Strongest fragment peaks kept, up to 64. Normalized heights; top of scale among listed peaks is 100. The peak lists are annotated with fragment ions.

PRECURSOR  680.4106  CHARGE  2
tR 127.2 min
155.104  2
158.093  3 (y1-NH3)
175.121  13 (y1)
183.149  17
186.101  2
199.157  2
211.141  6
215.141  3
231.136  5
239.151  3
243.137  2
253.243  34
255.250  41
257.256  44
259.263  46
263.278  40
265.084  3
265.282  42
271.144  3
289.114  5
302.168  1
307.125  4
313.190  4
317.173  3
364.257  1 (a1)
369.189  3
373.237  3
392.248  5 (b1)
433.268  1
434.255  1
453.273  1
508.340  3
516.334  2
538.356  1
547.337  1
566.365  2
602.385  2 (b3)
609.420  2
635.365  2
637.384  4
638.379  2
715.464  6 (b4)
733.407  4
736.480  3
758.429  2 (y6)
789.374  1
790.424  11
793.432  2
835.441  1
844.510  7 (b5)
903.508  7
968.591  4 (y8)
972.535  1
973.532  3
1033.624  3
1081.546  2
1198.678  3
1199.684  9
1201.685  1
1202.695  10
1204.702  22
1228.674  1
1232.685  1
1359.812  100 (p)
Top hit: [TMTpro]-SPLLEIVER
Match probability: 90%
PTMs: a TMTpro tag on the N-terminus
Formula: C55[13C]7H107N13[15N]2O18
Calculated monoisotopic mass: 1358.8094 Da
Precursor mass error: -2.0 ppm
Looks chimeric with: [TMTpro]-EIADGLC[Carbamidomethyl]LEVEGK[TMTpro], 3+, precursor 681.04. Ions: y2 508.340, y3 637.384, b4 733.407, b5 790.424, b6 903.508

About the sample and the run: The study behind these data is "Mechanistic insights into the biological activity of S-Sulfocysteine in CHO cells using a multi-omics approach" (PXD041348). This sample is of Cricetulus griseus origin. Sample conditions: run type: fraction series; strain: CHO-K1 GS; material: cells; extract: tryptic peptides, high pH reversed-phase fraction; fraction: fraction 2. The proteins underwent trypsin digestion. Instrument of acquisition: timsTOF Pro.